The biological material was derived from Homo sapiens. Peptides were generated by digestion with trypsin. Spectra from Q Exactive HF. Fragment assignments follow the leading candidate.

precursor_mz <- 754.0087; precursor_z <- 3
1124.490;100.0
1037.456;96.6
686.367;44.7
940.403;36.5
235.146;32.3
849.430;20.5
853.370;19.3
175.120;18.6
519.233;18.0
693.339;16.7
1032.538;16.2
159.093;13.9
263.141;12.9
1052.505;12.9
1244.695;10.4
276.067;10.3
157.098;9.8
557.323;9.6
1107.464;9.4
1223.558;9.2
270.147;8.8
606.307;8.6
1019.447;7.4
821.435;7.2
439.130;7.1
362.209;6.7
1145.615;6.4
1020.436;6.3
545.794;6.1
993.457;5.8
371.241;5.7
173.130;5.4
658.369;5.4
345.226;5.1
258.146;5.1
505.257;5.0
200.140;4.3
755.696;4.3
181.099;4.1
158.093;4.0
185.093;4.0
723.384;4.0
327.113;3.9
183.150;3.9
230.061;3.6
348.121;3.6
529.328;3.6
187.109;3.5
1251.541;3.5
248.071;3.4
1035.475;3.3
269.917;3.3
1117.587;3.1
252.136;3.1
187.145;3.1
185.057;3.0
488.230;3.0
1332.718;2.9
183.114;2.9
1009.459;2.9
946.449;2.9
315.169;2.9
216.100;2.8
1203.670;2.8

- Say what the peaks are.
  [(1124.490, "b8"), (1037.456, "y9"), (686.367, "b5"), (940.403, "y8"), (849.430, "b6"), (853.370, "y7"), (175.120, "y1"), (519.233, "y9(2+)"), (693.339, "y6"), (159.093, "W immonium"), (276.067, "internal C(cam)D"), (157.098, "internal PS-28"), (557.323, "b4"), (1107.464, "b8-17"), (1223.558, "b9"), (606.307, "y5"), (1019.447, "y9-18"), (821.435, "a6"), (439.130, "internal YC(cam)D"), (1020.436, "y9-17"), (371.241, "b3"), (658.369, "a5"), (345.226, "y3"), (505.257, "y4"), (158.093, "y1-17"), (185.093, "internal PS"), (230.061, "internal SC(cam)-18"), (529.328, "a4"), (248.071, "internal SC(cam)"), (488.230, "y4-17"), (1009.459, "b7")]

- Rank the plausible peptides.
  RLTWEYC(cam)DVPSC(cam)STC(cam)GLR 0.99

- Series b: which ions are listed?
  b3, b4, b5, b6, b7, b8 and b9.

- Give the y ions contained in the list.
  y1, y3, y4, y5, y6, y7, y8 and y9.